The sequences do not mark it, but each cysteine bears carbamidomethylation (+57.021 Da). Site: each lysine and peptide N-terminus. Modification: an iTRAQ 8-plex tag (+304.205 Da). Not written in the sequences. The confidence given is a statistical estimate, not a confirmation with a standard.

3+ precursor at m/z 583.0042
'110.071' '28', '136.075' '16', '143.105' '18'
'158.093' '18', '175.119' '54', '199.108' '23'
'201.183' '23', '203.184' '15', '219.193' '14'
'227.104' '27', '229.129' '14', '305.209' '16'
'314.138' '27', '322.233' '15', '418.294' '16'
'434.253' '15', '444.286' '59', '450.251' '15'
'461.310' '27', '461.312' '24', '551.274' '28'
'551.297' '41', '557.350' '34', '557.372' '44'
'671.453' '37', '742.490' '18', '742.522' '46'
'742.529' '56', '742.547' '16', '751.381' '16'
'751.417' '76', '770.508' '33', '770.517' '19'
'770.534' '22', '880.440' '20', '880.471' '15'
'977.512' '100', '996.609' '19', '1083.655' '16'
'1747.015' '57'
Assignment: RLPVPESITGFAR
Reliability: firm, 99%
Other contenders: none
Formula: C72[13C]7H131N22[15N]O21 | Calculated mass: 1746.0095 Da | Error: -10.7 ppm | Bonds covered: 9 of 12 | Source protein: CDGSH iron-sulfur domain-containing protein 2 (A0ABI8A1S3) | Protein's organism: Felis catus
Fragment ions: y1 175.119 | y4 450.251 | y5 551.297 | y7 751.417 | y8 880.440 | y9 977.512 | b1 461.312 | b3 671.453 | b4 770.517 | b6 996.609 | b7 1083.655 | y1-NH3 158.093 | y2-NH3 229.129 | b2-NH3 557.372 | a4 742.529 | precursor 1747.015 | PE-CO internal 199.108 | PE internal 227.104 | PES internal 314.138

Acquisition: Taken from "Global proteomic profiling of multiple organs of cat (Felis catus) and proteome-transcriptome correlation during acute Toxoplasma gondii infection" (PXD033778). Taxon: Felis catus. Digest: trypsin. Run on TripleTOF 5600.